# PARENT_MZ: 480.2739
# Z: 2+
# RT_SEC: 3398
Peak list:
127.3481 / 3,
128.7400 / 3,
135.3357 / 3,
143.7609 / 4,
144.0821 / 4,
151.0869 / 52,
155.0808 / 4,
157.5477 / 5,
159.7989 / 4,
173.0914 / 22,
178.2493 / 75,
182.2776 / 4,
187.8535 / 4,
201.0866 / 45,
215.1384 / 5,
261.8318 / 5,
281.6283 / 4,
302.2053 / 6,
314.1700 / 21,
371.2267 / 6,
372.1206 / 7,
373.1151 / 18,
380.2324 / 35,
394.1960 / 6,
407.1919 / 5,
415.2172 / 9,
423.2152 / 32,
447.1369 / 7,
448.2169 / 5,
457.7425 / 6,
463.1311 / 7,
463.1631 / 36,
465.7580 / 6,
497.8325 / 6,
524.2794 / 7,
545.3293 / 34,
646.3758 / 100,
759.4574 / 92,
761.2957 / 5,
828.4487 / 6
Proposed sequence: AEITDKLGL
Estimated probability: 0.99
PTMs: none
Intensity explained: 54%
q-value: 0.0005
Observed mass: 958.533 Da
Annotated peaks: a2 (173.09), b2 (201.09), int IT (215.14), y3 (302.21), b3 (314.17), y7-H2O++ (371.23), y7++ (380.23), b4 (415.22), y5 (545.33), y6 (646.38), y7 (759.46), b8 (828.45)

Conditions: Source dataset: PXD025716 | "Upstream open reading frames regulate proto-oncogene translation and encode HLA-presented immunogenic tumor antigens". Source organism: Homo sapiens. The sample: material: CD34-enriched hematopoietic progenitor cells from mobilized blood; clinical group: benign (no hematological malignancy); extract: HLA class I peptides (W6/32 immunoaffinity); method: nano-LC-MS/MS, Orbitrap Fusion Lumos, CID, positive. Protease treatment was omitted before the peptides were measured. The spectra were recorded with CID fragmentation.